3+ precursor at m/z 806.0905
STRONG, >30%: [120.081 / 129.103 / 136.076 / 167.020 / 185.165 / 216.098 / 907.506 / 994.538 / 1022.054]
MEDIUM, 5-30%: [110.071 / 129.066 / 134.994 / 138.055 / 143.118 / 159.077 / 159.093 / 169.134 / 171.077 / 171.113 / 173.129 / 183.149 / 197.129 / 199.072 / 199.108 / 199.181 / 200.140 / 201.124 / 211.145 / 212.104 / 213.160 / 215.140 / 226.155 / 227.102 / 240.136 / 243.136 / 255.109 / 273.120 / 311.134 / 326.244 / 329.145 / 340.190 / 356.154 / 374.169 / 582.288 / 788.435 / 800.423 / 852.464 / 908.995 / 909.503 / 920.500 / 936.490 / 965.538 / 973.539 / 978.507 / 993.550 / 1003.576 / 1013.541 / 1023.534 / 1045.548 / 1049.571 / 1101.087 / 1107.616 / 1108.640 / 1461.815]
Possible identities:
- TNGTPELQNPEKLSPIFRDFL, near certain, 99%
Protein match: Serine/threonine-protein kinase PAK 2 (PAK2, Q13177); Position in protein: 457-477; Species: Homo sapiens; Precursor neutral mass: 2415.250 Da; Stretches of unproven order: T1-N2, P5-L7, P10-K12, P15-L21
Marked peaks:
immonium F: 120.081
b2-NH3: 199.072
b2: 216.098
b3-H2O: 255.109
b3: 273.120
internal-PEL: 340.190
b4-H2O: 356.154
b4: 374.169
internal-PELQN: 582.288
y13++: 788.435
p-NH3+++: 800.423
y14++: 852.464
y7: 907.506
y8: 994.538
y17-NH3++: 1013.541
y17++: 1022.054
y19++: 1101.087
y9: 1107.616
y12: 1461.815

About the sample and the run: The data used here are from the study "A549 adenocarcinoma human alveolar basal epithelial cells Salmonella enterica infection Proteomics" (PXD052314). Species in the dataset: Escherichia coli and Homo sapiens. Conditions of this sample: strain: A549; material: cells. Was there a digestion step? No, the peptides were measured without protease treatment. Spectra were acquired by HCD fragmentation; the instrument was Orbitrap Exploris 480.